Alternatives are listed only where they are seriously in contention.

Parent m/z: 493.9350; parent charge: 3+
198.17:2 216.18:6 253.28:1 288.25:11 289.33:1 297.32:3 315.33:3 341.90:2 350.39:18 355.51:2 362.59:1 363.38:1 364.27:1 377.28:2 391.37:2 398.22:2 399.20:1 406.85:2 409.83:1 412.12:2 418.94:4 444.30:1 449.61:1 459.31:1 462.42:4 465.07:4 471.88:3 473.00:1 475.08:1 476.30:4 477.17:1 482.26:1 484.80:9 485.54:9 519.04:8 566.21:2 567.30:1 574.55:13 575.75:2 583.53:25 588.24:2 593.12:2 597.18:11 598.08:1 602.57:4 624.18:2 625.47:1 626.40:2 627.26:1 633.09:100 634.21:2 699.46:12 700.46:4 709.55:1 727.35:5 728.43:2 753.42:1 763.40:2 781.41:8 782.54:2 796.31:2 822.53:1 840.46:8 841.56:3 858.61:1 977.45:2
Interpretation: SKVELSHPNAELR - very high
Chemical formula: C63H106N20O21; Theoretical neutral mass: 1478.7841 Da; Intensity explained: 68%; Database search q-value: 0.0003; Measured neutral mass: 1478.783 Da
Peak annotations:
ion	m/z
b(2)	216.18
y(2)	288.25
b(3)-H2O	297.32
b(3)	315.33
y(6)++	350.39
y(7)++	418.94
y(8)++	462.42
y(9)++	519.04
y(10)-H2O++	574.55
y(10)++	583.53
b(11)++	597.18
b(6)-H2O	626.40
b(6)-H2O isotope	627.26
y(11)++	633.09
y(6)	699.46
y(6) isotope	700.46
b(7)	781.41
b(7) isotope	782.54

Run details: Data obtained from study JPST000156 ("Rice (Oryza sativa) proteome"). In terms of species, the sample is from Oryza sativa. The sample: material: undifferentiated cultured cells; extract: tryptic digest. Digestion was done with trypsin. Run on LTQ Orbitrap. Fragment tolerance: 0.5 m/z.